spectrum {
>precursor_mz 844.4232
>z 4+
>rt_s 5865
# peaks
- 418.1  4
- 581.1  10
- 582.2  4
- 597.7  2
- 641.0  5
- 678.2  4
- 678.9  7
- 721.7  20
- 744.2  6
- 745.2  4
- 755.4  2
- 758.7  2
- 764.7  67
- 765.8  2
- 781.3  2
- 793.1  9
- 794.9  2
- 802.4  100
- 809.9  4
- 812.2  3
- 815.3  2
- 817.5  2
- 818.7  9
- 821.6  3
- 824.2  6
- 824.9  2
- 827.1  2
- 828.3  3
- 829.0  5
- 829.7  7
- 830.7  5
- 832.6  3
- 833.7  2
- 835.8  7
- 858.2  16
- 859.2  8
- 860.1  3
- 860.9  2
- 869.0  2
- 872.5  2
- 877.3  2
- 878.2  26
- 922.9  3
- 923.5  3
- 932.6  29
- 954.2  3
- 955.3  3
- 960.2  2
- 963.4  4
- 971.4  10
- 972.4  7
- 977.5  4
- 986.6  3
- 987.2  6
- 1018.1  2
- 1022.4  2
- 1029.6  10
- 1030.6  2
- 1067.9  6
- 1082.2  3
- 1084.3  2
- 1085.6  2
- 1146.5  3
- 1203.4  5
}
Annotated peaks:
418.1,y3 +QDR
581.1,y4 +Y
744.2,y5 +Y
858.2,y6 +N
971.4,y7 +I
1084.3,y8 +L
793.1,y12^2
764.7,b18^3
802.4,b19^3 +L
582.2,y4 iso1
745.2,y5 iso1
859.2,y6 iso1
972.4,y7 iso1
Best match: (tmt)-LAQM(ox)C(cam)GLHIVVHADELEELINYYQDR (confidence 0.98)
Modifications: a TMT 6/10/11-plex tag on the N-terminus, oxidation on M4 and carbamidomethylation on C5
Chemical formula: C145[13C]4H233N38[15N]O46S2
Backbone bonds with an ion: 7 of 25
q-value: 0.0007

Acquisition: Sample organism: Mus musculus. The enzyme used for digestion was trypsin. The method of fragmentation was CID. Expect fragment mass errors of up to 0.5 m/z.